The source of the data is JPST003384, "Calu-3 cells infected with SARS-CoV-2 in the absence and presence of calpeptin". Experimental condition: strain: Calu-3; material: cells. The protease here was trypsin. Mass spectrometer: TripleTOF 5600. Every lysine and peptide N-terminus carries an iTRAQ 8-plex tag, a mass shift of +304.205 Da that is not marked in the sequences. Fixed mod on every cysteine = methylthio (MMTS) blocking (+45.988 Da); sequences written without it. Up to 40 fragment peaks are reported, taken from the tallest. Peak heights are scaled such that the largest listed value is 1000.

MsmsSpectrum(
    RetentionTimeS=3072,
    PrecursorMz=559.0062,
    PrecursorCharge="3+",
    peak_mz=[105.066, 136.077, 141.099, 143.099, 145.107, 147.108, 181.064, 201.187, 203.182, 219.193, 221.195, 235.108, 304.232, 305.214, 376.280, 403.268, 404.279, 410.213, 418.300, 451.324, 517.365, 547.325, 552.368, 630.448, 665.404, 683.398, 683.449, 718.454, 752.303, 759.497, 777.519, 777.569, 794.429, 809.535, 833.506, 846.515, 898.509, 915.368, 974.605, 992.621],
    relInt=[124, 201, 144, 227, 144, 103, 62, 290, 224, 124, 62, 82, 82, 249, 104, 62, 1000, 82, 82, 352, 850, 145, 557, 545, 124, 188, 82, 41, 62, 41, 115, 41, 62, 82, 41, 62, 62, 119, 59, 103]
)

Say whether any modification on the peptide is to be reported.
No, none to report.

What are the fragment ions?
235.11,internal FS
305.21,tag ion
376.28,a1+
404.28,b1+
451.32,y1+
517.37,b2+
552.37,y2+
630.45,b3+
665.40,y3-H2O+
683.40,y3+
759.50,b4-H2O+
777.52,b4+
794.43,y4-NH3+
898.51,y5+
974.61,b6-H2O+
992.62,b6+

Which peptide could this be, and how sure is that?
VLIFSQMTK, secure

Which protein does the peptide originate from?
Chromodomain-helicase-DNA-binding protein 5 (CHD5, Q8TDI0), residues 1043 to 1051; the same sequence is also encoded elsewhere (other genes: 2).

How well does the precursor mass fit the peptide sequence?
Error in ppm: -1.9 (calculated m/z 559.0073).

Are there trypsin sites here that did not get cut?
There are none.